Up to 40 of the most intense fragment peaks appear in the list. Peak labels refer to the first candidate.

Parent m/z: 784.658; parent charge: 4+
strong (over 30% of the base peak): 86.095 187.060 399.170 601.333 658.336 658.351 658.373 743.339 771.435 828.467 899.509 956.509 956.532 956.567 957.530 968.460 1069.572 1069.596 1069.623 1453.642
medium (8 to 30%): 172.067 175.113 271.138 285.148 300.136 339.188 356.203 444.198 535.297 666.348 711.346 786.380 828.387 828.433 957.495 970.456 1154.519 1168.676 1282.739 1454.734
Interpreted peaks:
y5: 601.33
y6 +G: 658.37
y7 +L: 771.44
y8 +G: 828.47
y9 +A: 899.51
y10 +G: 956.53
y11 +L: 1069.62
y12 +V: 1168.68
y13 +N: 1282.74
b10: 968.46
b15-18: 1453.64
int GNV: 271.14
imm L/I: 86.10
Suggested sequence: DALNASGLEPSDVDSVILGNVLGAGLGQNIAR (prob. 85%)
Modified residues: none
Elemental formula: C133H223N39O48
Calculated mass: 3134.6208 Da
Share of listed intensity explained: 39%
Bond coverage: 10 of 31
Observed mass: 3134.603 Da

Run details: Sample conditions: organism: Helicobacter pylori. Peptides were generated by digestion with trypsin.